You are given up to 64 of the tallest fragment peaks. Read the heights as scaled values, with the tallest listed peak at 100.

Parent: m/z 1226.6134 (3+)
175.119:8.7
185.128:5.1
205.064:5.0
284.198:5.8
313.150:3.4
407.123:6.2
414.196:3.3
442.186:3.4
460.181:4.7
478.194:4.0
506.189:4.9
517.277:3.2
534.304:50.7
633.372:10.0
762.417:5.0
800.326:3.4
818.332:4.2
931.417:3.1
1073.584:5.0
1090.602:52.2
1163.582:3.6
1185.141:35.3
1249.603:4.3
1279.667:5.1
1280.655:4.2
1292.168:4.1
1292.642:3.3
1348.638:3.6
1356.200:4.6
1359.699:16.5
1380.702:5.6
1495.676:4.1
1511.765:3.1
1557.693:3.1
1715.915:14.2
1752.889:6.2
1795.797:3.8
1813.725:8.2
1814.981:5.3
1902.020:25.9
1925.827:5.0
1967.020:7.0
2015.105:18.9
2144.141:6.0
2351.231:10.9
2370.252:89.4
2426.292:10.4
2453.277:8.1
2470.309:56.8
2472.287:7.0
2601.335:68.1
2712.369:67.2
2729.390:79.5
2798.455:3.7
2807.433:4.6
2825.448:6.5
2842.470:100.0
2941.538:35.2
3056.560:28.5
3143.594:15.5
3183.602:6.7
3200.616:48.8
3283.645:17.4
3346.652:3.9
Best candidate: GSSVM[+15.9949]GSDVIQMTPQEISVSLRPGDQTAFQLQVR
Probability: 0.99
Competing matches: none
Molecular formula: C155H257N45O54S2; Precursor mass error: -0.1 ppm; Share of listed intensity explained: 74%; Residues whose order the peaks leave open: G1-M5, P14-Q15, S20-R22, P23-D25, Q26-V33
Peak assignments:
ion	m/z
y1+	175.119
y9+	1090.602
y12+	1359.699
y15+	1715.915
y16+	1814.981
y17+	1902.020
y18+	2015.105
y19+	2144.141
y21++	1185.141
y22+	2470.309
y23+	2601.335
y24+	2729.390
y25+	2842.470
y26+	2941.538
y27+	3056.560
y28+	3143.594
y29+	3200.616
b5+	478.194
y9-NH3+	1073.584
y21-H2O+	2351.231
y22-NH3+	2453.277
y23-H2O++	1292.168
y23-NH3++	1292.642
y24-NH3+	2712.369
y24-H2O++	1356.200
y25-NH3+	2825.448
y29-NH3+	3183.602
y30-CH4SO+	3283.645
b4-H2O+	313.150
b5-CH4SO+	414.196
b5-H2O+	460.181
b9-H2O+	818.332
b10-H2O+	931.417
internal-M[+15.9949]G	205.064
internal-M[+15.9949]GSD	407.123
internal-FQLQ	517.277

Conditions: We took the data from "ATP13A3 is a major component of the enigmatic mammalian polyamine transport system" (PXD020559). The sample derives from Cricetulus griseus. Experimental condition: strain: CHO cells; material: cells; extract: membrane fraction. For digestion, trypsin was used. Instrument of acquisition: Q Exactive HF. Note that fragments of known charge are reported as if singly charged.